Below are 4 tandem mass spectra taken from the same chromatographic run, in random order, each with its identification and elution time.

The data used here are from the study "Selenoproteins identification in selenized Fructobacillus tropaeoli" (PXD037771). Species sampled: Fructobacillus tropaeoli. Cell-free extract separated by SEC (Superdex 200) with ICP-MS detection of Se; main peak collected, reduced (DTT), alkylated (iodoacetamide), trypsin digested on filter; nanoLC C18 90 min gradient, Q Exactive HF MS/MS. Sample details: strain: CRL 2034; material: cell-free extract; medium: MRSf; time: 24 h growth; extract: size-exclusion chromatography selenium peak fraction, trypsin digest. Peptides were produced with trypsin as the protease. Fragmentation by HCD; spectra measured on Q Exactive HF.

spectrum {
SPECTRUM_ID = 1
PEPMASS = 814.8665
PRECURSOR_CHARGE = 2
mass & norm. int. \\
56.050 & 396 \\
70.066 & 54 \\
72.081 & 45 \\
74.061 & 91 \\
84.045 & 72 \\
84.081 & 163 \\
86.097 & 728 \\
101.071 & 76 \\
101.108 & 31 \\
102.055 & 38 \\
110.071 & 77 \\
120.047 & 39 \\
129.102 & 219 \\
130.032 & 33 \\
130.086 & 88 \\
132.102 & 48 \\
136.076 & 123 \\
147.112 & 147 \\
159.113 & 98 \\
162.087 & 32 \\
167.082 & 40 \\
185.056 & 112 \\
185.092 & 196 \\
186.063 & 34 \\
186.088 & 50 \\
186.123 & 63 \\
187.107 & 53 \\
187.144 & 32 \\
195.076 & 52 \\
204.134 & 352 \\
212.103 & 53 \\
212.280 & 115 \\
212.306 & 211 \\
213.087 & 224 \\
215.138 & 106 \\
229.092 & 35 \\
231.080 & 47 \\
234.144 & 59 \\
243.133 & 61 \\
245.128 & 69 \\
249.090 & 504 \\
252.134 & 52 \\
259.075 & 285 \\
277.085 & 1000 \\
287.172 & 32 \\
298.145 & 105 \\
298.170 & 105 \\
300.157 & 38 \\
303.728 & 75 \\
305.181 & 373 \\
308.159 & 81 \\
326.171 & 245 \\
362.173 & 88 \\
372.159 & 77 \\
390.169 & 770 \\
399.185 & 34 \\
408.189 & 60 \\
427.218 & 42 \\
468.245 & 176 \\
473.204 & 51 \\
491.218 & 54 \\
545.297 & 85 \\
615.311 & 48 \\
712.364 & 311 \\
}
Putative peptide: M(ox)EITSDSHPFYTGK [very high]
Assignments: 147.11 y1, 204.13 y2, 305.18 y3, 468.25 y4, 615.31 y5, 712.36 y6, 277.09 b2, 390.17 b3, 491.22 b4, 129.10 y1-H2O, 130.09 y1-NH3, 186.12 y2-H2O, 187.11 y2-NH3, 287.17 y3-H2O, 213.09 b2-CH4SO, 259.08 b2-H2O, 326.17 b3-CH4SO, 372.16 b3-H2O, 427.22 b4-CH4SO, 473.20 b4-H2O, 120.05 a1, 249.09 a2, 362.17 a3, 187.14 internal-IT-CO, 215.14 internal-IT, 243.13 internal-EI, 245.13 internal-PF, 408.19 internal-PFY, 70.07 imm(P), 74.06 imm(T), 84.05 imm(E-H2O), 84.08 imm(K-NH3), 86.10 imm(L/I), 101.11 imm(K), 102.06 imm(E), 110.07 imm(H), 136.08 imm(Y)
tR = 34.7 min

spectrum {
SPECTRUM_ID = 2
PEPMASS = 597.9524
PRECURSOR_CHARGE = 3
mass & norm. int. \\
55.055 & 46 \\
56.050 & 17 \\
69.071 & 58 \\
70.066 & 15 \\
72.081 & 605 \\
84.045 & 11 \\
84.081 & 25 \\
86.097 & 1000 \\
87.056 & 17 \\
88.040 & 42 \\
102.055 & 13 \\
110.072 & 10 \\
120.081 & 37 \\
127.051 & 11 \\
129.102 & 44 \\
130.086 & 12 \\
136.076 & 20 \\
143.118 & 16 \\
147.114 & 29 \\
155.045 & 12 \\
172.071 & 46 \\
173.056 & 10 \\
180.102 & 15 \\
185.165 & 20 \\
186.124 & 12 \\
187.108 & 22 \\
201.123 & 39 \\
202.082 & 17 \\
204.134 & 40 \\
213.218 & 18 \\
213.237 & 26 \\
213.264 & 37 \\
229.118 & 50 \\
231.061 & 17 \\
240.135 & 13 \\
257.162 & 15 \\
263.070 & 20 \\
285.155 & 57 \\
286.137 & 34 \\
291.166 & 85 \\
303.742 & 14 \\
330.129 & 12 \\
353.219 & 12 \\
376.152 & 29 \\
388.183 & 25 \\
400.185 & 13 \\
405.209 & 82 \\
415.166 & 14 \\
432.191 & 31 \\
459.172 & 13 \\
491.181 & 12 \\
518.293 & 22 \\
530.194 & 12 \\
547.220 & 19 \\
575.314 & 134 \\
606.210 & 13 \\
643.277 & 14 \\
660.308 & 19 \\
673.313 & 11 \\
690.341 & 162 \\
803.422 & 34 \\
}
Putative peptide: GNLM(ox)DIDDVIDGLNSGK [very high]
Assignments: 147.11 y1, 204.13 y2, 291.17 y3, 405.21 y4, 518.29 y5, 575.31 y6, 690.34 y7, 803.42 y8, 172.07 b2, 285.16 b3, 432.19 b4, 547.22 b5, 660.31 b6, 129.10 y1-H2O, 130.09 y1-NH3, 186.12 y2-H2O, 187.11 y2-NH3, 388.18 y4-NH3, 673.31 y7-NH3, 155.05 b2-NH3, 415.17 b4-NH3, 530.19 b5-NH3, 643.28 b6-NH3, 257.16 a3, 173.06 internal-DG, 201.12 internal-DI-CO, 202.08 internal-NS, 229.12 internal-DI, 231.06 internal-DD, 263.07 internal-M(ox)D, 286.14 internal-IDG, 330.13 internal-DDV, 376.15 internal-LM(ox)D, 400.19 internal-DGLN, 459.17 internal-DIDD, 491.18 internal-M(ox)DID, 72.08 imm(V), 84.08 imm(K-NH3), 86.10 imm(L/I), 87.06 imm(N), 88.04 imm(D)
tR = 59.2 min

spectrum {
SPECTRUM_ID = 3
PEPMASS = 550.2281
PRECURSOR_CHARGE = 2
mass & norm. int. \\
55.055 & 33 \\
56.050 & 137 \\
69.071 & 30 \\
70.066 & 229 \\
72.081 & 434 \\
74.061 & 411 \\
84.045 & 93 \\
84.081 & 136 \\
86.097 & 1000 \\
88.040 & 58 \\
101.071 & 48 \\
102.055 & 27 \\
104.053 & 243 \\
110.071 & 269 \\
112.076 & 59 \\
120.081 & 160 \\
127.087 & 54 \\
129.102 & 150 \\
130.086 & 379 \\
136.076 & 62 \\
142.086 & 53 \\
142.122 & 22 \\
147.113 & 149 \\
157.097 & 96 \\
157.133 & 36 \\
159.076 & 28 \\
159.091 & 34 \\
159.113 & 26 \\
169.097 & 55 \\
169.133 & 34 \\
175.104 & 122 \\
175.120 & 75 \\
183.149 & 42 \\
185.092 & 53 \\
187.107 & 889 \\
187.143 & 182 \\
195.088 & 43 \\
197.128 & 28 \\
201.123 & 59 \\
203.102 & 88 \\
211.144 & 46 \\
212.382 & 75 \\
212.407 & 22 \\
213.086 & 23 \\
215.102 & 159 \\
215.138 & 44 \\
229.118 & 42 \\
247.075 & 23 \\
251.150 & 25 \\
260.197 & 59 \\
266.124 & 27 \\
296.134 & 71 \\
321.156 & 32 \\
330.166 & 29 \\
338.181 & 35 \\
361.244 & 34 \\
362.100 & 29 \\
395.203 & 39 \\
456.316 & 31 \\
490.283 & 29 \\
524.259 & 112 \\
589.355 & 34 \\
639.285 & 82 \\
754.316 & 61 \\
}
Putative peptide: DVMDDWYR [very high]
Assignments: 175.12 y1, 338.18 y2, 524.26 y3, 639.29 y4, 754.32 y5, 215.10 b2, 321.16 y2-NH3, 88.04 a1, 187.11 a2, 362.10 internal-MDD, 72.08 imm(V), 104.05 imm(M), 136.08 imm(Y), 159.09 imm(W)
tR = 51.8 min

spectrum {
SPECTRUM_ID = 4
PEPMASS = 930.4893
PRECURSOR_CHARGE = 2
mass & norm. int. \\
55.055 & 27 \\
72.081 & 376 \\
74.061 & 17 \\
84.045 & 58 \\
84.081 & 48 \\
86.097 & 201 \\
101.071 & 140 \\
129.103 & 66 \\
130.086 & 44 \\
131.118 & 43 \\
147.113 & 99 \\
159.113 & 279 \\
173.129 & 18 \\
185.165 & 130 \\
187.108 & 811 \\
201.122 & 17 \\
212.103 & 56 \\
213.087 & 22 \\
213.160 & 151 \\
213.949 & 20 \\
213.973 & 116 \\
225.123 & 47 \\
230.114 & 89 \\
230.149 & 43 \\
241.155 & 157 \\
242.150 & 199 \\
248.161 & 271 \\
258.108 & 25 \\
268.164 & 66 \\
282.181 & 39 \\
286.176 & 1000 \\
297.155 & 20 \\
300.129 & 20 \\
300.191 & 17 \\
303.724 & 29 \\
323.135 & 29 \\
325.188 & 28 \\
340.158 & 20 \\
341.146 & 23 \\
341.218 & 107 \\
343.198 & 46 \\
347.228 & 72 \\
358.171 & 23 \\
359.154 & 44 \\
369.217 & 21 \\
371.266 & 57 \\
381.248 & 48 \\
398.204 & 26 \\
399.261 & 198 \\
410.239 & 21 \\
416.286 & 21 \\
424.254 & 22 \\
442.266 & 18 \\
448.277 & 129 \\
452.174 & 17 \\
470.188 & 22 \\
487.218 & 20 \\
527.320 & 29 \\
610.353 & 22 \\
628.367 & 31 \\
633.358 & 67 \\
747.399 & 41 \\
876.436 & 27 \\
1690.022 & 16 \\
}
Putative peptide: SVVLQTQEVENGQTVTK [very high]
Assignments: 147.11 y1, 248.16 y2, 347.23 y3, 448.28 y4, 633.36 y6, 747.40 y7, 876.44 y8, 187.11 b2, 286.18 b3, 399.26 b4, 527.32 b5, 628.37 b6, 129.10 y1-H2O, 130.09 y1-NH3, 230.15 y2-H2O, 268.16 b3-H2O, 381.25 b4-H2O, 610.35 b6-H2O, 159.11 a2, 371.27 a4, 173.13 internal-TV-CO, 185.17 internal-VL-CO, 201.12 internal-TV, 212.10 internal-QT-H2O, 213.16 internal-VL, 230.11 internal-QT, 242.15 internal-LQ, 258.11 internal-QE, 300.13 internal-NGQ, 325.19 internal-LQT-H2O, 341.15 internal-TQE-H2O, 341.22 internal-VLQ, 343.20 internal-LQT, 358.17 internal-QTQ, 359.15 internal-TQE, 442.27 internal-VLQT, 487.22 internal-QTQE, 72.08 imm(V), 74.06 imm(T), 84.05 imm(E-H2O), 84.08 imm(K-NH3), 86.10 imm(L/I), 101.07 imm(Q)
tR = 37.6 min